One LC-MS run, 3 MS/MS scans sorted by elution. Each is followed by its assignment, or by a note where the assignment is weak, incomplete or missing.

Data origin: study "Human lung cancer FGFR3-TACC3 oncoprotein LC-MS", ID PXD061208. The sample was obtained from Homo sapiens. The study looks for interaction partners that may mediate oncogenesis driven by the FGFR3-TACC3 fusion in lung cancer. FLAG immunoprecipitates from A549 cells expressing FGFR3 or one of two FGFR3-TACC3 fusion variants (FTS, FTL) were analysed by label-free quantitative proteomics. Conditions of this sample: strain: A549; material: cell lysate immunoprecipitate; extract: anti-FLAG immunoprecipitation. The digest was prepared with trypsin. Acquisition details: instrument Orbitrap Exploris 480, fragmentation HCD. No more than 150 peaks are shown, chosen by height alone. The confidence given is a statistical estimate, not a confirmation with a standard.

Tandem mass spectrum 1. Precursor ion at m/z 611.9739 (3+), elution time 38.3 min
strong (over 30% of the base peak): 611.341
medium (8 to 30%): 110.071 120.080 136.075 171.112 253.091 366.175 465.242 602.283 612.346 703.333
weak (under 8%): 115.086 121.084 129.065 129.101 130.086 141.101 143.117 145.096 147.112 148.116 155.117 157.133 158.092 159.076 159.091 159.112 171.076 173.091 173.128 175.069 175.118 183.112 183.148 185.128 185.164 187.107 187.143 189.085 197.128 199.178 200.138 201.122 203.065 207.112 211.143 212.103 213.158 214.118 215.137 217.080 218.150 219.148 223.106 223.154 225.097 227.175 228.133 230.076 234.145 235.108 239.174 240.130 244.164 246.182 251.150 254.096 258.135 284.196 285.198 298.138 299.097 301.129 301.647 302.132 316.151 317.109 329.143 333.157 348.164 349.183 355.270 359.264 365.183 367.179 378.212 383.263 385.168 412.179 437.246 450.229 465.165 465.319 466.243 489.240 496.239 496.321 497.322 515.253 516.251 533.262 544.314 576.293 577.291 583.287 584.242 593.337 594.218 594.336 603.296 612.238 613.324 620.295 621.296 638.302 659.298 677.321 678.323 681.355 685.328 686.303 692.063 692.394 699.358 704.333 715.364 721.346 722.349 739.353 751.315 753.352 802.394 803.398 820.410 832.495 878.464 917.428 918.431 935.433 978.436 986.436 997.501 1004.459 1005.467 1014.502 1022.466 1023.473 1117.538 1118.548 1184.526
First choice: VALVNDSLSDVTST(-18.01)TSSR
Reliability: 25%
Other candidates: VALVNDSLSDVTSTT(-18.01)SSR - 25%; VALVNDSLSDVT(-18.01)STTSSR - 20%; VALVNDSLSDVTS(-18.01)TTSSR - 5%
Peak identities (first sequence): 143.12 a2, 158.09 y1-NH3, 171.11 b2, 175.12 y1, 284.20 b3, 285.20 b3 13C, 298.14 int. DSL-H2O, 299.10 int. NDS-H2O, 301.65 y6-H2O²⁺, 302.13 int. SDV, 316.15 int. DSL, 317.11 int. NDS, 329.14 int. VND, 349.18 y3, 355.27 a4, 383.26 b4, 450.23 y4, 515.25 y5-H2O, 533.26 y5, 602.28 y6-H2O, 620.30 y6, 621.30 y6 13C, 681.36 b7-H2O, 699.36 b7, 703.33 y7-H2O, 704.33 y7-H2O 13C, 721.35 y7, 722.35 y7 13C, 802.39 y8-H2O, 803.40 y8-H2O 13C, 820.41 y8, 917.43 y9-H2O, 918.43 y9-H2O 13C, 935.43 y9, 1004.46 y10-H2O, 1005.47 y10-H2O 13C, 1014.50 b10, 1022.47 y10, 1023.47 y10 13C, 1117.54 y11-H2O, 1118.55 y11-H2O 13C

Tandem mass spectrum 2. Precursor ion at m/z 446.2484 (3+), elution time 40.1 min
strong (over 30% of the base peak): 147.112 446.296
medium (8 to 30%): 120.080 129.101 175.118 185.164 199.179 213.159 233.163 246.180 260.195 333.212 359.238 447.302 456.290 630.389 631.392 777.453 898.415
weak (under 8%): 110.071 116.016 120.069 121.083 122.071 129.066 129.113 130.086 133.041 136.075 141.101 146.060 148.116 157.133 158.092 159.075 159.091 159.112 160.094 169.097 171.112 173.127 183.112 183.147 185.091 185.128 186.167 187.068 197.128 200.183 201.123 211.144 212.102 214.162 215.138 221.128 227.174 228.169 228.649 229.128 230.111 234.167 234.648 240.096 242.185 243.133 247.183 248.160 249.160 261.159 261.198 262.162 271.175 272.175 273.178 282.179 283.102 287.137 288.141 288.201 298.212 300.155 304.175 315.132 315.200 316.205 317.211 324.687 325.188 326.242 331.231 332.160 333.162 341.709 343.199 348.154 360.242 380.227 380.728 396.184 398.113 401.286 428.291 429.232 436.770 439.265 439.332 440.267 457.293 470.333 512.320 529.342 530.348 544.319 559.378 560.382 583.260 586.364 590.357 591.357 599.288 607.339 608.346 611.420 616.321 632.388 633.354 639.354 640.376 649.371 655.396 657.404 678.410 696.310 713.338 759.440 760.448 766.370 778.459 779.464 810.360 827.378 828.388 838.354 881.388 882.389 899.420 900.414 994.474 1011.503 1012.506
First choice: LVILANN(-17.03)C(+57.02)PALR
Reliability: 40%
Other candidates: LVILAN(-17.03)NC(+57.02)PALR - 35%
Peak identities (first sequence): 129.11 immonium R, 133.04 immonium C(cam), 158.09 y1-NH3, 175.12 y1, 185.16 a2, 186.17 a2 13C, 213.16 b2, 214.16 b2 13C, 228.65 y4²⁺, 271.18 y2-NH3, 282.18 int. PAL, 283.10 int. ANN(-17.03), 288.20 y2, 298.21 int. ILA, 326.24 b3, 359.24 y3, 360.24 y3 13C, 396.18 int. LANN(-17.03), 439.27 y4-NH3, 440.27 y4-NH3 13C, 456.29 y4, 457.29 y4 13C, 599.29 y5-NH3, 616.32 y5, 696.31 y6-NH3, 713.34 y6, 827.38 y7, 828.39 y7 13C, 881.39 y8-NH3, 882.39 y8-NH3 13C, 898.42 y8, 899.42 y8 13C, 994.47 y9-NH3, 1011.50 y9, 1012.51 y9 13C

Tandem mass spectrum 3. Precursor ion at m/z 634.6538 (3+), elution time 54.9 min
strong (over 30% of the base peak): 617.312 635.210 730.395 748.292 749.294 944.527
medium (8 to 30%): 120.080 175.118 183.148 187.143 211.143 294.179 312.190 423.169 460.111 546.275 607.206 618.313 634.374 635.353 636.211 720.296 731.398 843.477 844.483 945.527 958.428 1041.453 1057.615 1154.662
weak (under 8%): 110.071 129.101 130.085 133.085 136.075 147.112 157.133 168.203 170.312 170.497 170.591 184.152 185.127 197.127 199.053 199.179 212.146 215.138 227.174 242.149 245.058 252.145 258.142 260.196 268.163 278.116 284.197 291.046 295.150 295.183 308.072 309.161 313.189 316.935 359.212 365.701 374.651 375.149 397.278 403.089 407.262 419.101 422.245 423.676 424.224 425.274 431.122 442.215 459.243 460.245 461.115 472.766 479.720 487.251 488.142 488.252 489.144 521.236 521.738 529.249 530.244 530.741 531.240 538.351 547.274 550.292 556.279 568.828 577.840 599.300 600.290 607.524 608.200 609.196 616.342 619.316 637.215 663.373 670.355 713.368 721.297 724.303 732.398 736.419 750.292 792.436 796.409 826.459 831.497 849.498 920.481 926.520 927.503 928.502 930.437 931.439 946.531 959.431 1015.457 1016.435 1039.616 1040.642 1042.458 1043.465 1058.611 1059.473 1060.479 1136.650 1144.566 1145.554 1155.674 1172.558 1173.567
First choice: M(+15.99)D(-18.01)ADGFLPITLIASFHR
Reliability: 70%
Other candidates: M(+15.99)DAD(-18.01)GFLPITLIASFHR - 20%
Peak identities (first sequence): 110.07 immonium H, 120.08 immonium F, 157.13 int. IA-CO, 175.12 y1, 183.15 int. LP-CO, 184.15 int. LP-CO 13C, 185.13 int. IA, 187.14 int. IT-CO, 197.13 int. IT-H2O, 199.18 int. LI-CO, 211.14 int. LP, 212.15 int. LP 13C, 215.14 int. IT, 227.17 int. LI, 245.06 b2, 294.18 int. PIT-H2O, 295.15 y2-NH3, 295.18 int. PIT-H2O 13C, 309.16 y5²⁺, 312.19 int. PIT, 365.70 y6²⁺, 422.25 y7²⁺, 425.27 int. LPIT, 431.12 b4, 442.22 y3-NH3, 459.24 y3, 460.25 y3 13C, 472.77 y8²⁺, 488.14 b5, 489.14 b5 13C, 529.25 y4-NH3, 546.28 y4, 547.27 y4 13C, 568.83 y10-H2O²⁺, 577.84 y10²⁺, 599.30 y5-H2O, 600.29 y5-NH3, 617.31 y5, 618.31 y5 13C, 619.32 y5 13C2, 713.37 y6-NH3, 720.30 a7, 721.30 a7 13C, 730.40 y6, 731.40 y6 13C, 732.40 y6 13C2, 736.42 y13²⁺, 748.29 b7, 749.29 b7 13C, 750.29 b7 13C2, 826.46 y7-NH3, 843.48 y7, 844.48 y7 13C, 926.52 y8-H2O, 927.50 y8-NH3, 928.50 y8-NH3 13C, 930.44 a9, 931.44 a9 13C, 944.53 y8, 945.53 y8 13C, 946.53 y8 13C2, 958.43 b9, 959.43 b9 13C, 1057.62 y9, 1058.61 y9 13C, 1059.47 b10, 1060.48 b10 13C, 1136.65 y10-H2O, 1144.57 a11, 1154.66 y10, 1155.67 y10 13C, 1172.56 b11, 1173.57 b11 13C